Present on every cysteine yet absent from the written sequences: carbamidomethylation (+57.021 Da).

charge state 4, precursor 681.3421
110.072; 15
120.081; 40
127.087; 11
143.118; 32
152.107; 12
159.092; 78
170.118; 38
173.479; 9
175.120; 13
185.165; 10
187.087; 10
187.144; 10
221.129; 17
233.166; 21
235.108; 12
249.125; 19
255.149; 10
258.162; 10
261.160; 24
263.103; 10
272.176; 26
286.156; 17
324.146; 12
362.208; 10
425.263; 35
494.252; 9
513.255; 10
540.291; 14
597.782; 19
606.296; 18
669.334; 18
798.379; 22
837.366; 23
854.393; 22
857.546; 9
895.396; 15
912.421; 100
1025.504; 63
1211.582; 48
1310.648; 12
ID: GIWHNDNK[hydroxyisobutyryl]TFLVWINEEDHLR
Posterior probability: 0.90
Modifications: hydroxyisobutyrylation on K8; Calculated monoisotopic mass: 2721.3299 Da; Mass error: +3.4 ppm; Bond coverage: 11 of 20; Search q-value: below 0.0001; Neutral mass: 2721.339 Da
Ions assigned: 175.120: y1; 425.263: y3; 540.291: y4; 669.334: y5; 798.379: y6; 912.421: y7; 1025.504: y8; 513.255: y8^2; 1211.582: y9; 606.296: y9^2; 1310.648: y10; 494.252: b4; 837.366: b7; 895.396: y7-NH3; 597.782: y9-NH3^2; 143.118: a2; 221.129: int TF-CO; 233.166: int FL-CO; 249.125: int TF; 258.162: int VW-CO; 261.160: int FL; 286.156: int VW; 324.146: int WH; 362.208: int TFL; 110.072: Imm-H; 120.081: Imm-F; 159.092: Imm-W

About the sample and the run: Sample source (organism): Mus musculus. Protein digestion was performed with trypsin. The measurements used Q Exactive Plus as the mass spectrometer and HCD for fragmentation.